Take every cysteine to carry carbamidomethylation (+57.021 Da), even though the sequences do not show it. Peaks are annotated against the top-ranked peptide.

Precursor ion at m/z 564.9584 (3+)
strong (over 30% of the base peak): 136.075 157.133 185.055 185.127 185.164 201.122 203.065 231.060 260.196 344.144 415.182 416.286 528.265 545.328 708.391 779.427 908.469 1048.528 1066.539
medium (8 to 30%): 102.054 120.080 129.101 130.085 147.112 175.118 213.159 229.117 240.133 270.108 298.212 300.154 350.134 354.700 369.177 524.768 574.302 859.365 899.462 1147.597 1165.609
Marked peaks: 147.11 y(1) | 260.20 y(2) | 416.29 y(4) | 545.33 y(5) | 708.39 y(6) | 354.70 y(6)++ | 779.43 y(7) | 908.47 y(8) | 1066.54 y(10) | 1165.61 y(11) | 231.06 b(2) | 344.14 b(3) | 415.18 b(4) | 528.27 b(5) | 129.10 y(1)-H2O | 130.09 y(1)-NH3 | 1048.53 y(10)-H2O | 524.77 y(10)-H2O++ | 1147.60 y(11)-H2O | 574.30 y(11)-H2O++ | 203.07 a(2) | 157.13 int. LA-CO | 185.13 int. LA | 185.16 int. IV-CO | 201.12 int. DL-CO | 213.16 int. IV | 229.12 int. DL | 298.21 int. LAI | 300.15 int. DLA | 350.13 int. YEG | 102.05 imm E | 136.08 imm Y
Likeliest peptide: DDLAIVGTEAYEGVIK (confidence 99%)
Modifications: none | Formula: C75H121N17O27 | Calculated mass: 1691.8618 Da | Precursor mass error: -5.0 ppm | Matched intensity: 89% | Bonds covered: 12 of 15 | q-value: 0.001 | Source protein: S-layer protein (slp, Q6M088) | Cleavage: one end was not made by the enzyme

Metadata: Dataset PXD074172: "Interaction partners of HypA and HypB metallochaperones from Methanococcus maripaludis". The sample was prepared from Methanococcus maripaludis. The study identifies proteins that interact with the nickel metallochaperones HypA and HypB in the methanogen Methanococcus maripaludis. Strep-tagged HypA or HypB was overexpressed in M. maripaludis and affinity purified, and co-purifying proteins were identified by LC-MS/MS. Digestion of the proteins employed trypsin. Instrument for these spectra: Orbitrap Fusion Lumos.